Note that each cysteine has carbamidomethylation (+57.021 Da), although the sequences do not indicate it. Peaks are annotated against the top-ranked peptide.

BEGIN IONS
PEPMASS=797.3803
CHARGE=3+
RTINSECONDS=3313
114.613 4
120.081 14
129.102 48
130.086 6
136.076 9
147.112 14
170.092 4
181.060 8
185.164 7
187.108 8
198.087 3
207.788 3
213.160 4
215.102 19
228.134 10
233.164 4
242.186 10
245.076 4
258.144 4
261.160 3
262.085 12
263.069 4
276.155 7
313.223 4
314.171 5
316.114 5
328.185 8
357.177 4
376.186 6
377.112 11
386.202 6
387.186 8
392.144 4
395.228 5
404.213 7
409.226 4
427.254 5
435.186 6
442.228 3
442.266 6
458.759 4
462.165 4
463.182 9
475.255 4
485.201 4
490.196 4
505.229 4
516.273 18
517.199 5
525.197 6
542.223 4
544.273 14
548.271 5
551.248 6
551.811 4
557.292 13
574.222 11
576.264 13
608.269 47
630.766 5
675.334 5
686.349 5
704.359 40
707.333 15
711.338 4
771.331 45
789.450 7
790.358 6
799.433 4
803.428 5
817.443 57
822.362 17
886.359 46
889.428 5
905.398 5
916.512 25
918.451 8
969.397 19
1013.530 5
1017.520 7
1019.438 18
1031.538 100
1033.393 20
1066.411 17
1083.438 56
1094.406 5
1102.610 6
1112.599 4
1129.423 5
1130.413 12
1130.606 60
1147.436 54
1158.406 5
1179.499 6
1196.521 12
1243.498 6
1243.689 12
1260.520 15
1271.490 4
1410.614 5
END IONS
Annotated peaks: 120.081 imm(F); 129.102 y1-H2O; 130.086 y1-NH3; 136.076 imm(Y); 147.112 y1; 185.164 internal IV-CO; 187.108 internal VD-CO; 213.160 internal IV; 215.102 internal VD; 228.134 internal IN; 233.164 internal FI-CO; 242.186 b2; 245.076 internal ED; 258.144 y2-H2O; 261.160 internal FI; 262.085 internal NM(ox); 263.069 internal M(ox)D; 276.155 y2; 313.223 b3; 314.171 internal VDV; 316.114 internal AED; 328.185 internal IVD; 376.186 internal DFI; 377.112 internal NM(ox)D; 386.202 y3-H2O; 387.186 y3-NH3; 392.144 internal EDF; 404.213 y3; 409.226 b7²⁺; 427.254 internal IVDV; 442.228 internal DVIN; 442.266 b4; 458.759 b8²⁺; 462.165 internal GM(ox)QE; 463.182 internal AEDF; 475.255 internal DFIV; 485.201 y8-CH4SO²⁺; 490.196 internal INM(ox)D; 505.229 internal EDFI; 516.273 b9²⁺; 517.199 y8²⁺; 542.223 y9-CH4SO²⁺; 544.273 y5-CH4SO; 551.248 y4; 557.292 b5; 574.222 y9²⁺; 608.269 y5; 630.766 y10²⁺; 686.349 b6-H2O; 704.359 b6; 707.333 y6-CH4SO; 771.331 y6; 789.450 a7; 799.433 b7-H2O; 817.443 b7; 822.362 y7-CH4SO; 886.359 y7; 916.512 b8; 969.397 y8-CH4SO; 1013.530 b9-H2O; 1031.538 b9; 1033.393 y8; 1083.438 y9-CH4SO; 1102.610 a10; 1112.599 b10-H2O; 1129.423 y9-H2O; 1130.413 y9-NH3; 1130.606 b10; 1147.436 y9; 1196.521 y10-CH4SO; 1243.498 y10-NH3; 1243.689 b11; 1260.520 y10; 1410.614 y12-CH4SO
Candidates:
#1 LKAEDFIVDVINM(ox)DYGM(ox)QEK - firm, 99%
Error: +0.4 ppm
Share of listed intensity explained: 87%
Bond coverage: 18 of 19
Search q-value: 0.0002
Measured neutral mass: 2389.119 Da
Order not shown by the fragments: L1-K2

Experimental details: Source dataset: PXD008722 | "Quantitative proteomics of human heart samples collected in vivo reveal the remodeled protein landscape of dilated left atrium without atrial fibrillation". The specimen is from Homo sapiens. The proteins had been digested by trypsin. Acquisition: HCD on Q Exactive.